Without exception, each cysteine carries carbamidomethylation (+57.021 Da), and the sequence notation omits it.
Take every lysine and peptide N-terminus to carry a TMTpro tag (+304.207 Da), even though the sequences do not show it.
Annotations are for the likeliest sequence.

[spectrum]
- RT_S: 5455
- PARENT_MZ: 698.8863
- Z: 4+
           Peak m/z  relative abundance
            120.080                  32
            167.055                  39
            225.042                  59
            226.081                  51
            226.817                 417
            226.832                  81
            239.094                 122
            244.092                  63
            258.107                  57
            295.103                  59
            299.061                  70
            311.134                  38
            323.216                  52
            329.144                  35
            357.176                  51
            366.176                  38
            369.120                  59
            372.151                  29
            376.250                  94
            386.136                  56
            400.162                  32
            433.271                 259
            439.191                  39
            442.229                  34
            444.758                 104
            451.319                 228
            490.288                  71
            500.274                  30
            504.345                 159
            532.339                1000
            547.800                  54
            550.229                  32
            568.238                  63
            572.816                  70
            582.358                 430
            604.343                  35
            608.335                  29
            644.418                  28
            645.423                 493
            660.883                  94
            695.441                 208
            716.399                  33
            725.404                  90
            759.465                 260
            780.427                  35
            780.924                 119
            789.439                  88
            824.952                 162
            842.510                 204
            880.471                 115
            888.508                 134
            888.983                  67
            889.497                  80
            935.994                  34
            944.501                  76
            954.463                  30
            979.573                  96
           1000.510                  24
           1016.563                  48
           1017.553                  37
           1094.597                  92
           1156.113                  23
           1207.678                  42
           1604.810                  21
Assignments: 451.32 (y1 +K), 582.36 (y2 +M), 695.44 (y3 +I), 842.51 (y4 +F), 979.57 (y5 +H), 490.29 (y5(2+)), 1094.60 (y6 +D), 547.80 (y6(2+)), 1207.68 (y7 +I), 604.34 (y7(2+)), 660.88 (y8(2+) +L), 725.40 (y9(2+) +E), 789.44 (y10(2+) +Q), 824.95 (y11(2+) +A), 888.98 (y12(2+) +Q), 376.25 (b1 +A), 433.27 (b2 +G), 532.34 (b3 +V), 645.42 (b4 +L), 759.47 (b5 +N), 888.51 (b6 +E), 1016.56 (b7 +Q), 716.40 (y9-H2O(2+)), 780.43 (y10-H2O(2+)), 780.92 (y10-NH3(2+)), 880.47 (y12-NH3(2+)), 944.50 (y13-NH3(2+)), 504.35 (a3), 226.08 (int. NE-H2O), 244.09 (int. NE), 258.11 (int. EQ), 311.13 (int. AQE-H2O), 329.14 (int. AQE), 357.18 (int. LNE), 366.18 (int. IDH), 372.15 (int. NEQ), 400.16 (int. DHF), 442.23 (int. AQEL), 120.08 (immonium F)
Putative peptide: AGVLNEQQAQELIDHFIMK
Estimated confidence: 99%
Formula: C112[13C]14H204N28[15N]4O36S; Calculated mass: 2791.5188 Da; Share of listed intensity explained: 76%; Bonds covered: 18 of 18

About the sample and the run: Protein digestion was performed with trypsin. Source instrument: Orbitrap Fusion Lumos.